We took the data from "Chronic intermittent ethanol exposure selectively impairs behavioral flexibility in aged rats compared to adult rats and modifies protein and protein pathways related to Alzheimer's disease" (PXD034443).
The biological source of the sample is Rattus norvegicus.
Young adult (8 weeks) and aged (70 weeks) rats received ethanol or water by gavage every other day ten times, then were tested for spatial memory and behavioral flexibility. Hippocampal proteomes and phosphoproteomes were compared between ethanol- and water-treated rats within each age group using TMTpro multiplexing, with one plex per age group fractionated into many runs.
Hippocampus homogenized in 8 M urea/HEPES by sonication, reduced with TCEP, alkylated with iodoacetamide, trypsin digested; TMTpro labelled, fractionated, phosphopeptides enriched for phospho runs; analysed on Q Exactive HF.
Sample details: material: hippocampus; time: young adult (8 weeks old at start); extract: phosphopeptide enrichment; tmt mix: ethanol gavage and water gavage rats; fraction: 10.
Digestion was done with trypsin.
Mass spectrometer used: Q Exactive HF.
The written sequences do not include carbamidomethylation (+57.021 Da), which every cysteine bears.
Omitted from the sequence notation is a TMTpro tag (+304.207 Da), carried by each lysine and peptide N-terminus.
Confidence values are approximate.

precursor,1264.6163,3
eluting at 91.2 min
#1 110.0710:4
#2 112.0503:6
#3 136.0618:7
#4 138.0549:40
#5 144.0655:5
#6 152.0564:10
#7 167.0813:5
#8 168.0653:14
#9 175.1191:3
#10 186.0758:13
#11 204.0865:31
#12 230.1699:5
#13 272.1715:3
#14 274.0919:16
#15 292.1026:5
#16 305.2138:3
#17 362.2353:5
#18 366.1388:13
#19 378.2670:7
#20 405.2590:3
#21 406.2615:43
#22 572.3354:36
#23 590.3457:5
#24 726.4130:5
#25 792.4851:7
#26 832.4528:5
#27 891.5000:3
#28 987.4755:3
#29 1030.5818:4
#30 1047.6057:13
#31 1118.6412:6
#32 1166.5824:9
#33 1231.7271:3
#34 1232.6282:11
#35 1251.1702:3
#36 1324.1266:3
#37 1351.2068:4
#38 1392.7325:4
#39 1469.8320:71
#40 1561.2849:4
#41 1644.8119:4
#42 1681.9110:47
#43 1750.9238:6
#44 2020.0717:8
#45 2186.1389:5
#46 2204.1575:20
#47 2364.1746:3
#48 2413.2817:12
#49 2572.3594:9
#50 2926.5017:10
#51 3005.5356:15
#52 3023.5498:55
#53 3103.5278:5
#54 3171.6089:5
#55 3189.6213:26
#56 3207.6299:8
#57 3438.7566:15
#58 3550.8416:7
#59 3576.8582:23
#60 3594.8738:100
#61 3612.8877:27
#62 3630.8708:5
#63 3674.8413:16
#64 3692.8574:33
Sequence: TPS[Phospho]PPEEAS[Phospho]PLPSPTASPN[Deamidated]HTLAPASPAPVRPR [0.90]
PTMs: phosphorylation on S3, phosphorylation on S9 and deamidation on N19
Precursor mass error: -0.6 ppm
Backbone bonds with an ion: 9 of 32
Neutral mass: 3790.827 Da
Residues the ladder does not order: P2-S17, P18-N19, H20-T21, P24-S26, P27-R31
Matched peaks: 1469.8320 y_14, 1681.9110 y_16, 406.2615 b_1, 572.3354 b_3-H3PO4, 2204.1575 y_22-H2O, 1047.6057 y_10, 2572.3594 y_26-H3PO4, 2020.0717 y_20-H2O, 378.2670 a_1, 792.4851 y_7, 1750.9238 y_17-H2O, 1118.6412 y_11, 726.4130 y_14-H2O^2, 832.4528 y_16-H2O^2, 1644.8119 y_32-H3PO4^2, 1351.2068 y_27-H3PO4^2, 1030.5818 y_10-NH3, 110.0710 imm(H), 272.1715 y_2, 1324.1266 b_23-H3PO4^2, 175.1191 y_1, 305.2138 cleaved tag, 1231.7271 y_12, 1251.1702 y_25-H3PO4^2